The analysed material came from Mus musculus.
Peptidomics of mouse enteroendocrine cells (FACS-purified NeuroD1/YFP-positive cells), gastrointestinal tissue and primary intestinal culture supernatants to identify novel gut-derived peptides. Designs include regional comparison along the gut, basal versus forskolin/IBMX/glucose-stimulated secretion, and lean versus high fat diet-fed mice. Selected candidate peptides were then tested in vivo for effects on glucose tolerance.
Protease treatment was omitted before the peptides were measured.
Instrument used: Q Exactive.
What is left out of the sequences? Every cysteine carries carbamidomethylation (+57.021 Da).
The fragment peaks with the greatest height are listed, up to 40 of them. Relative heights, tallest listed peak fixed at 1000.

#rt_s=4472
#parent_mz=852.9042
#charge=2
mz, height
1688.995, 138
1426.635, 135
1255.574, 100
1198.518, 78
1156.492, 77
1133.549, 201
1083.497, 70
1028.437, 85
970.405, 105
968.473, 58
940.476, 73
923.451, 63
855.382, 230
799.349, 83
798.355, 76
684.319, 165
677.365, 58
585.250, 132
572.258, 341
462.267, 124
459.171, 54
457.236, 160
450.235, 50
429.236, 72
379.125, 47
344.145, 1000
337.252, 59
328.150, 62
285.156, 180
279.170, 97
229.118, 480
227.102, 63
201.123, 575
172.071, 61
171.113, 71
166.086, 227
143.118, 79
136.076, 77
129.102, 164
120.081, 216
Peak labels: 120.081 -> immonium F | 143.118 -> int. GL-28 | 166.086 -> y1 | 171.113 -> int. GL | 172.071 -> int. NG | 201.123 -> a2 | 227.102 -> int. PE | 229.118 -> b2 | 279.170 -> y2 | 285.156 -> int. NGL | 328.150 -> int. PET | 344.145 -> b3 | 429.236 -> a4 | 450.235 -> y4 | 457.236 -> b4 | 572.258 -> b5 | 585.250 -> int. PETEQ | 677.365 -> y6 | 684.319 -> int. PETEQV | 798.355 -> b7 | 1028.437 -> b9 | 1133.549 -> y10 | 1156.492 -> b10 | 1255.574 -> b11 | 1426.635 -> b13
Assignment: DIDLDPETEQVNGLF [secure, 99%]
Bond coverage: 10 of 14
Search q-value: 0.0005
Protein: C-1-tetrahydrofolate synthase, cytoplasmic (Mthfd1, Q922D8)
Position in protein: 921-935
Organism: Mus musculus
Order taken from the database: D1-I2, P6-E7, T8-E9, N12-G13